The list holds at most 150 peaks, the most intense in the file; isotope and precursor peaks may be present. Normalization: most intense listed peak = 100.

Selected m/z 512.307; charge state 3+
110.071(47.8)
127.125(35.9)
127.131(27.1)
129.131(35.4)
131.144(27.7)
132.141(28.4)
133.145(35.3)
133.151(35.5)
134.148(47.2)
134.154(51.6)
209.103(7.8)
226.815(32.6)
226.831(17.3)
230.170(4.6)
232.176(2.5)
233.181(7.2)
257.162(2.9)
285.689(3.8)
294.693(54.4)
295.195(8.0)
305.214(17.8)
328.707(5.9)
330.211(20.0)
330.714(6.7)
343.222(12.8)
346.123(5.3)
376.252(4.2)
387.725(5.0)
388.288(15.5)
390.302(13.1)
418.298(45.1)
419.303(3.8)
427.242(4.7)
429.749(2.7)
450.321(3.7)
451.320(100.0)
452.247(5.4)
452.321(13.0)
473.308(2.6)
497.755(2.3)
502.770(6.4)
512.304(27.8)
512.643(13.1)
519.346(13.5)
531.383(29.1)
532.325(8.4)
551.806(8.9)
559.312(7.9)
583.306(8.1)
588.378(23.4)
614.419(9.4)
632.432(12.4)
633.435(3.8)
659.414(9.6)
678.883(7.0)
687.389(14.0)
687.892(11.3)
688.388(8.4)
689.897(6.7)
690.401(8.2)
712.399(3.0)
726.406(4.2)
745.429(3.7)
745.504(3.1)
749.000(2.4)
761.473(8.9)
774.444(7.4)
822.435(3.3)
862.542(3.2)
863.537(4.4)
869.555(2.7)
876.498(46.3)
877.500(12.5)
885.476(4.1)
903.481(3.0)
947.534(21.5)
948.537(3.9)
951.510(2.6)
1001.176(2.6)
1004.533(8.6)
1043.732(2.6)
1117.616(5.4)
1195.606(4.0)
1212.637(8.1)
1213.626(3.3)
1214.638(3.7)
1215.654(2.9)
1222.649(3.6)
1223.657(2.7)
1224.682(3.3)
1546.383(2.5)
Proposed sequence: [TMTpro]-ILTEDAHK[TMTpro] (99%)
Molecular formula: C56[13C]14H117N13[15N]4O20
Cleavages seen: 7 of 7
From protein: Replication-associated recombination protein A (Bd0869, Q6MPI4)
Residues: 201-208
Protein's organism: Bdellovibrio bacteriovorus
Order taken from the database: none
Assigned peaks:
m/z 451.320: y1
m/z 294.693: y2++
m/z 134.154: reporter
m/z 110.071: imm(H)
m/z 134.148: reporter
m/z 876.498: b5
m/z 418.298: b1
m/z 127.125: reporter
m/z 133.151: reporter
m/z 129.131: reporter
m/z 133.145: reporter
m/z 531.383: b2
m/z 132.141: reporter
m/z 512.304: precursor+++
m/z 131.144: reporter
m/z 127.131: reporter
m/z 588.378: y2
m/z 947.534: b6
m/z 330.211: y3++
m/z 305.214: tag ion
m/z 512.643: precursor+++ isotope
m/z 390.302: a1
m/z 452.321: y1 isotope
m/z 877.500: b5 isotope
m/z 632.432: b3
m/z 659.414: y3
m/z 614.419: b3-H2O
m/z 761.473: b4
m/z 1004.533: y6
m/z 295.195: y2++ isotope
m/z 559.312: y7++
m/z 209.103: internal AH
m/z 774.444: y4
m/z 330.714: y3++ isotope
m/z 502.770: y6++
m/z 452.247: y5++
m/z 1117.616: y7
m/z 346.123: internal TED
m/z 387.725: y4++
m/z 885.476: y5-H2O
m/z 948.537: b6 isotope
m/z 633.435: b3 isotope
m/z 419.303: b1 isotope
m/z 903.481: y5

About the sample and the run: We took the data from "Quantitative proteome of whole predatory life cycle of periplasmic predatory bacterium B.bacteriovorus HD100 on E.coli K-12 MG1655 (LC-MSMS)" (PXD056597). The sample was prepared from Bdellovibrio bacteriovorus HD100. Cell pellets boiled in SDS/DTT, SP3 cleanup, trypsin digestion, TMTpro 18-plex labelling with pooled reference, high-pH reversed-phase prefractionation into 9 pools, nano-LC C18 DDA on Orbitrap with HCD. The sample: strain: HD100 and K-12 MG1655; material: cell pellet; genotype: wild type; medium: Ca/HEPES buffer. Proteolysis was carried out with trypsin. Data acquired on Orbitrap Fusion Lumos.